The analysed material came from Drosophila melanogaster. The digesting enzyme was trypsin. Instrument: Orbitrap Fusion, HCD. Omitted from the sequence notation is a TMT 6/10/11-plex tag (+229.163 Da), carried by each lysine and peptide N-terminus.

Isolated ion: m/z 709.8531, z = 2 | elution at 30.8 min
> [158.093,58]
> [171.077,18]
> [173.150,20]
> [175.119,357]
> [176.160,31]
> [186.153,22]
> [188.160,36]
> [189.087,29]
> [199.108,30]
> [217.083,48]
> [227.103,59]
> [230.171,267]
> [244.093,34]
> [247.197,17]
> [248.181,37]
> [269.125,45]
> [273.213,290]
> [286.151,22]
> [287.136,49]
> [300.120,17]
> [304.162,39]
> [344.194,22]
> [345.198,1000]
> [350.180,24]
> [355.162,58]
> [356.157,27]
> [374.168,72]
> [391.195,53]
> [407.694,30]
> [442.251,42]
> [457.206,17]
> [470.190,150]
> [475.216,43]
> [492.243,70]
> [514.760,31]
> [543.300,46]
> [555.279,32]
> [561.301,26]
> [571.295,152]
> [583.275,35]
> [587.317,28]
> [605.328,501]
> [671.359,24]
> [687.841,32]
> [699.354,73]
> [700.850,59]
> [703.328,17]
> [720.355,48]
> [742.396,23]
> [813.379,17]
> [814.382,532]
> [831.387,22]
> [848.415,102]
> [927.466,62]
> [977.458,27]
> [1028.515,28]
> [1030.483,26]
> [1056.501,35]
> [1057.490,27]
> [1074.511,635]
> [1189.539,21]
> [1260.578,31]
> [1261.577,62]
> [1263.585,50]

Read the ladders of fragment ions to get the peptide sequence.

The neutral mass calculated from the precursor m/z 709.8531 and charge 2+ is 1417.692 Da.

Reading the y ions from the C-terminus, with water plus a proton (19.018) as the start:
y1 175.119: +156.101 = R
y2 304.162: +129.043 = E
y3 391.195: +87.033 = S
y4 492.243: +101.048 = T
y5 605.328: +113.085 = L/I
y6 720.355: +115.027 = D
y7 848.415: +128.060 = Q
y8 977.458: +129.043 = E
y9 1074.511: +97.053 = P
How far from the last y ion to MH+? 344.19 = D with the terminal +229.16

b ions, from the N-terminus, starting at a proton (1.007):
b1 345.198: +344.191 = D with the terminal +229.16
b2 442.251: +97.053 = P
b3 571.295: +129.044 = E
b4 699.354: +128.059 = Q
b5 814.382: +115.028 = D
b6 927.466: +113.084 = L/I
b7 1028.515: +101.049 = T
Step from the final b ion to the whole peptide (MH+ - H2O): 372.17 = tentatively W + W

The peptide that matches is DPEQDITSER, with a calculated mass of 1417.689 Da. The ladders do not distinguish L from I.

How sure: 0.99
Assignments:
- y1-NH3, 158.093
- int. TS-H2O, 171.077
- y1, 175.119
- int. TS, 189.087
- int. PE-CO, 199.108
- int. SE, 217.083
- int. PE, 227.103
- tag ion, 230.171
- int. QD, 244.093
- y2-H2O, 286.151
- y2-NH3, 287.136
- y2, 304.162
- b1, 345.198
- int. PEQ, 355.162
- y3-NH3, 374.168
- y3, 391.195
- b2, 442.251
- int. PEQD, 470.190
- y4-NH3, 475.216
- y4, 492.243
- a3, 543.300
- b3, 571.295
- int. PEQDI, 583.275
- y5-H2O, 587.317
- y5, 605.328
- a4, 671.359
- b4, 699.354
- precursor-H2O++, 700.850
- y6-NH3, 703.328
- y6, 720.355
- b5, 814.382
- y7-NH3, 831.387
- y7, 848.415
- b6, 927.466
- y8, 977.458
- b7, 1028.515
- y9-H2O, 1056.501
- y9-NH3, 1057.490
- y9, 1074.511